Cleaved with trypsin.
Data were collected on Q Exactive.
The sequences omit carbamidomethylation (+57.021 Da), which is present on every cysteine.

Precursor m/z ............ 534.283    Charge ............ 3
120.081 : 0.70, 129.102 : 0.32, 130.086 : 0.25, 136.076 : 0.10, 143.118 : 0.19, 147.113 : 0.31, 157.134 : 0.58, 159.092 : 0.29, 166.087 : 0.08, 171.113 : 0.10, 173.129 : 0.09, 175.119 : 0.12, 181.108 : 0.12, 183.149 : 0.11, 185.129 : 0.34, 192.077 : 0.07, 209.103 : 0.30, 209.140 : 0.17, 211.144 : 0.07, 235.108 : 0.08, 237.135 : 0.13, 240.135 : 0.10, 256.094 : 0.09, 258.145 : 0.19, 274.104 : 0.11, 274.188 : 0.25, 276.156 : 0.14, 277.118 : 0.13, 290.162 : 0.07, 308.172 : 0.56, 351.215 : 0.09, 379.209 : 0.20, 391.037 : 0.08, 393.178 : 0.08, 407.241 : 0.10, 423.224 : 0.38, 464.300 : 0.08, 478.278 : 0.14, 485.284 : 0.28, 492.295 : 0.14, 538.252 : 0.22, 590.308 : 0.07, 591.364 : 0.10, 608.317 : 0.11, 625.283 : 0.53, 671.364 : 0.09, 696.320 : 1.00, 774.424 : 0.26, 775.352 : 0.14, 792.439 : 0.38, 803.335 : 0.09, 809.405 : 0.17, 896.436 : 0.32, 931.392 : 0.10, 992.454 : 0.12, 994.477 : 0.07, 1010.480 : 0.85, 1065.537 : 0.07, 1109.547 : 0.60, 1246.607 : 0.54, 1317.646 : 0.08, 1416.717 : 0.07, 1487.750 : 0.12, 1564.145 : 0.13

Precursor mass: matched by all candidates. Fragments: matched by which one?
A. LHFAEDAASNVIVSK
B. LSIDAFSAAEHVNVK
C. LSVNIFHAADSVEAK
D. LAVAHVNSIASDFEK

LAVAHVNSIASDFEK, choice D. Count the b and y ions that match: 2 for A, 2 for B, 2 for C and 18 for D.

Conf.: secure
Ions assigned: {"147.113": "y1+", "276.156": "y2+", "423.224": "y3+", "538.252": "y4+", "625.283": "y5+", "696.320": "y6+", "809.405": "y7+", "896.436": "y8+", "1010.480": "y9+", "1109.547": "y10+", "1246.607": "y11+", "1317.646": "y12+", "1416.717": "y13+", "1487.750": "y14+", "185.129": "b2+", "492.295": "b5+", "591.364": "b6+", "792.439": "b8+", "129.102": "y1-H2O+", "130.086": "y1-NH3+", "258.145": "y2-H2O+", "774.424": "b8-H2O+", "157.134": "a2+", "464.300": "a5+", "143.118": "internal AV-CO", "171.113": "internal AV", "181.108": "internal AH-CO", "209.103": "internal AH", "209.140": "internal HV-CO", "237.135": "internal HV", "256.094": "internal ASD-H2O", "274.104": "internal ASD", "277.118": "internal FE", "308.172": "internal VAH", "379.209": "internal AVAH", "407.241": "internal VAHV", "120.081": "immonium F"}
Likely interfering peptide: FMAHCGVQWPNVR (3+), giving y1+ 175.119, y2+ 274.188, y4+ 485.284, y5+ 671.364, b7+ 803.335, b8+ 931.392